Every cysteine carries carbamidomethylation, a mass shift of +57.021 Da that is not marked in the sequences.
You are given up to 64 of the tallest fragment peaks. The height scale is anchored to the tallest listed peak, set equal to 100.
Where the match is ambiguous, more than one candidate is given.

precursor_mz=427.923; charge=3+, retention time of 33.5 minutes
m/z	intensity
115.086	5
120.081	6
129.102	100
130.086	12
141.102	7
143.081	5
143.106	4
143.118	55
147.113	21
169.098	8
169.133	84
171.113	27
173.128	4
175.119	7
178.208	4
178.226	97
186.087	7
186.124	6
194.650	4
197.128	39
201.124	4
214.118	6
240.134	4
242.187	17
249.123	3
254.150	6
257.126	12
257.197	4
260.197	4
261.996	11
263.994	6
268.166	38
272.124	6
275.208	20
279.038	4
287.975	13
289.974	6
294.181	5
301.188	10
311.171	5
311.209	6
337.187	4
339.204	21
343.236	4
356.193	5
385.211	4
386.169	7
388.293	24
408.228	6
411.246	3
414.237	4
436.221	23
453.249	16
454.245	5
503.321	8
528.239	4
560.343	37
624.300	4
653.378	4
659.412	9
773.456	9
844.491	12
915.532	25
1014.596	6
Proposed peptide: VAPVAANVGDLKK
Confidence: confident, 99%
Other contenders: none
Modifications: none; Chemical formula: C57H100N16O17; Theoretical neutral mass: 1280.7452 Da; Matched intensity: 52%; Cleavages seen: 11 of 12; Specificity: one end was not made by the enzyme
Peak labels: 129.102 is y1-H2O, 130.086 is y1-NH3, 143.118 is a2, 147.113 is y1, 171.113 is b2, 194.650 is y3(2+), 257.126 is internal AAN, 257.197 is y2-H2O, 268.166 is b3, 272.124 is internal VGD, 275.208 is y2, 339.204 is internal APVA, 356.193 is internal VAAN, 385.211 is internal VGDL, 386.169 is internal NVGD, 388.293 is y3, 414.237 is y8-NH3(2+), 453.249 is internal PVAAN, 503.321 is y4, 560.343 is y5, 659.412 is y6, 773.456 is y7, 844.491 is y8, 915.532 is y9, 1014.596 is y10

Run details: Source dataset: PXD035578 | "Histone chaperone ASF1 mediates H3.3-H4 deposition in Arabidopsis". The sample is from Arabidopsis thaliana. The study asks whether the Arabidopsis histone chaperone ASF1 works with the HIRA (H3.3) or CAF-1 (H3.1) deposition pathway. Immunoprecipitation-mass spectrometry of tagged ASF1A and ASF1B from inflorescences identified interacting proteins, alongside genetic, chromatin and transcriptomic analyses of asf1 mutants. Experimental condition: strain: Col-0; method: IP-MS, 140 min gradient, Orbitrap. Protein cleavage by trypsin. Precursor fragmentation: HCD.